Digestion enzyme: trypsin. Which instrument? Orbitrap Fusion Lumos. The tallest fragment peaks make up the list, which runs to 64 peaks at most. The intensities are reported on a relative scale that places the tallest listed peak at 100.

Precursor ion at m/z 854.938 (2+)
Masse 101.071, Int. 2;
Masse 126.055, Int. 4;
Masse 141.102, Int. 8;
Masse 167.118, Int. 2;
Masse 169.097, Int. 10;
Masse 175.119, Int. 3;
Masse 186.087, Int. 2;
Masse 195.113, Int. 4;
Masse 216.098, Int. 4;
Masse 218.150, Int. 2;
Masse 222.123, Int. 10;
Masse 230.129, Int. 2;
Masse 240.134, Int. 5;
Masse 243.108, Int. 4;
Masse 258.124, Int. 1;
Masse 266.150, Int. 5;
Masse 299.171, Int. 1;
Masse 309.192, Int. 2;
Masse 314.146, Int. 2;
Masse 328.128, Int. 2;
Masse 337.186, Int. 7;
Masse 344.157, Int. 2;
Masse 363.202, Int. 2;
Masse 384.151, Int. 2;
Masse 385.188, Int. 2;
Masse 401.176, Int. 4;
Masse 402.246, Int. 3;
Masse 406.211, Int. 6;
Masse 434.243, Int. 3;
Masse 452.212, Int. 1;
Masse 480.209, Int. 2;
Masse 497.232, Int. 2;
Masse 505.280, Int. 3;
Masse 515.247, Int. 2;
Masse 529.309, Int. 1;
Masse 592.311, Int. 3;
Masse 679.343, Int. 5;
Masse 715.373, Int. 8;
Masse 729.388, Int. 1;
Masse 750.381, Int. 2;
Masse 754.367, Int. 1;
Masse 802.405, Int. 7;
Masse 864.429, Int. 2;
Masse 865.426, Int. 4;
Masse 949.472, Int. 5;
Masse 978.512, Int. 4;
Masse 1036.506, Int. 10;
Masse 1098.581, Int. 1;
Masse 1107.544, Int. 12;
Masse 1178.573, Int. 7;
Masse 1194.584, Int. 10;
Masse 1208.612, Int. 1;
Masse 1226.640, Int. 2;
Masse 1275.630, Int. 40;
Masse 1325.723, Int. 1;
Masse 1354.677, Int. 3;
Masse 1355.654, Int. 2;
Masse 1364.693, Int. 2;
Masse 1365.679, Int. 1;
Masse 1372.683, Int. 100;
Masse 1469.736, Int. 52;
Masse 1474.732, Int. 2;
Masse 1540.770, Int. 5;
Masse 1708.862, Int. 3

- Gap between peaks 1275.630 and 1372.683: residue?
  They sit 97.053 apart, and that matches proline (P) (residue mass 97.053).

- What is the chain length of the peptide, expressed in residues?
  17 amino acid residues.

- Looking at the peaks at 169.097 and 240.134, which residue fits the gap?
  The two peaks differ by 71.037; this matches alanine (A), residue mass 71.037.

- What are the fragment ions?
  y1 = 175.12 | y3 = 402.25 | y6 = 715.37 | y7 = 802.41 | y8 = 949.47 | y9 = 1036.51 | y10 = 1107.54 | y12 = 1275.63 | y13 = 1372.68 | y14 = 1469.74 | y15 = 1540.77 | b2 = 169.10 | b3 = 240.13 | b4 = 337.19 | b5 = 434.24 | b13 = 1178.57 | y13-H2O = 1354.68 | y13-NH3 = 1355.65 | b3-H2O = 222.12 | a2 = 141.10 | a4 = 309.19 | precursor = 1708.86 | PP-CO internal = 167.12 | PP internal = 195.11 | PAP internal = 266.15 | PAPP internal = 363.20 | imm Q = 101.07

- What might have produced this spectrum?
  APAPPPAASFSPSEVQR
Confidence in the match: 0.99

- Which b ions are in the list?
  b2, b3, b4, b5 and b13.

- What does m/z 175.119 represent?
  Peak m/z 175.119 -> y1: the last residue (R), charge 1+.

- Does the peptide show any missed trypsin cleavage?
  No.

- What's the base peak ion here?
  The ion y13 gives the peak at m/z 1372.683; it corresponds to the last 13 residues (PPAASFSPSEVQR), charge 1+.